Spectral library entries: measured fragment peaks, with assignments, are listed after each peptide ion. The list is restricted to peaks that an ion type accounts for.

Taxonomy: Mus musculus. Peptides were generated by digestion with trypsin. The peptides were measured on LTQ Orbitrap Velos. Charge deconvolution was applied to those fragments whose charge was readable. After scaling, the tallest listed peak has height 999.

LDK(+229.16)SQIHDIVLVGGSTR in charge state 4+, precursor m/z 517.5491
110.0715 85 Imm-H
157.0978 15 int VG
175.1200 24 y1
185.1653 38 int IV-CO
213.1597 16 int IV
230.1199 38 y5-H2O 2+
230.1706 24 cleaved tag
239.1247 12 y5 2+
253.0941 13 int HD
363.1998 41 y3
420.2211 125 y4
459.2325 30 y5-H2O
477.2427 999 y5
576.3108 340 y6
914.5566 36 b6
1023.6142 15 a7
1051.6136 40 b7
1166.6400 338 b8
1251.7303 93 a9
1279.7247 494 b9
1350.7950 78 a10
1378.7931 846 b10
1491.8784 346 b11
Estimated probability: 0.99